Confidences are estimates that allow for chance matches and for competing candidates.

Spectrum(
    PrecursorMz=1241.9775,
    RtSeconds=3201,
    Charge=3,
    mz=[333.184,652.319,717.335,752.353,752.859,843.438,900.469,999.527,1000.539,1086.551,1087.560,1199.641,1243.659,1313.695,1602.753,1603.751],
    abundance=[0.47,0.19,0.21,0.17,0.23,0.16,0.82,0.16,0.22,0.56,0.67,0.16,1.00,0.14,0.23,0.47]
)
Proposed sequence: TGQPGHVEPSEIAEAVPAVGLAQTANISVGPNWIGTR
Posterior probability: 0.90
Modified residues: none
Chemical formula: C163H259N47O53
Theoretical neutral mass: 3722.9016 Da
Precursor error: +2.4 ppm
Explained intensity: 67%
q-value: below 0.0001
Protein match: DUF3052 domain-containing protein (RAM_10745, A0A9R0NU10)
Residues: 96-132
Species: Amycolatopsis mediterranei
Observed mass: 3722.911 Da
Order taken from the database: T1-A13, E14-A15, P17-A25, P31-I34, G35-R37
What each peak is: 333.184 y3+, 843.438 y7+, 900.469 y8+, 999.527 y9+, 1086.551 y10+, 1199.641 y11+, 1313.695 y12+, 652.319 b13++, 752.353 b15++, 1602.753 b16+, 752.859 b15++ 13C, 1087.560 y10+ 13C

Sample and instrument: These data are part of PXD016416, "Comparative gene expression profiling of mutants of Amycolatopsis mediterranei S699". Species of origin: Amycolatopsis mediterranei S699. Sample details: material: cells. Proteins were subjected to digestion with trypsin. Acquired on Q Exactive.